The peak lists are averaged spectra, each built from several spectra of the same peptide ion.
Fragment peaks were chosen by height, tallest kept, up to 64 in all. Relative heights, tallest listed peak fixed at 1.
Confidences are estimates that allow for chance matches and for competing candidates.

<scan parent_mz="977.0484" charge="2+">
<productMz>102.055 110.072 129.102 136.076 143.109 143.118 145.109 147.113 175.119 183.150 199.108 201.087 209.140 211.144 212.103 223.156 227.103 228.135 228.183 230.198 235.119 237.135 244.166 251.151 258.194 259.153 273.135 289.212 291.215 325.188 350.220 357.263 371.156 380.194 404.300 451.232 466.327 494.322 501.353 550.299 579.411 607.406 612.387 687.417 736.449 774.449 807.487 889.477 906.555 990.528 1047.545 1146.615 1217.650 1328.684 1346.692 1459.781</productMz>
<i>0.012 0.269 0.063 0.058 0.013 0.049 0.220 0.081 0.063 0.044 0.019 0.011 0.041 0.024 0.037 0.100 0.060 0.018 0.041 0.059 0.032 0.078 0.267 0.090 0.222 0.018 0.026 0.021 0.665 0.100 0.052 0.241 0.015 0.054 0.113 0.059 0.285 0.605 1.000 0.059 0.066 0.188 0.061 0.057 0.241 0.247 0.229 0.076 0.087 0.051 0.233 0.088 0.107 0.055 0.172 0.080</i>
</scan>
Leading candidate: [iTRAQ4plex]-LVHIEAVGTDSGEPLK[iTRAQ4plex] 0.99
Modifications: an iTRAQ 4-plex tag on the N-terminus and an iTRAQ 4-plex tag on K16; Monoisotopic mass: 1952.0822 Da; Share of listed intensity explained: 87%; Backbone bonds with an ion: 14 of 15; Order taken from the database: G12-E13
Assignments: imm E (102.055); imm H (110.072); whole tag (145.109); internal PL-CO (183.150); internal EP-CO (199.108); internal EA (201.087); internal VH-CO (209.140); internal PL (211.144); internal HI-CO (223.156); internal EP (227.103); internal AVG (228.135); a1 (230.198); internal VH (237.135); internal HI (251.151); b1 (258.194); y1 (291.215); internal VHI (350.220); b2 (357.263); internal SGEP (371.156); internal HIE (380.194); y2 (404.300); internal HIEA (451.232); a3 (466.327); b3 (494.322); y3 (501.353); a4 (579.411); b4 (607.406); y4-H2O (612.387); y5 (687.417); b5 (736.449); y6 (774.449); b6 (807.487); y7 (889.477); b7 (906.555); y8 (990.528); y9 (1047.545); y10 (1146.615); y11 (1217.650); y12-H2O (1328.684); y12 (1346.692); y13 (1459.781)

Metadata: This one is from Plasmodium falciparum. Ions fragmented via HCD.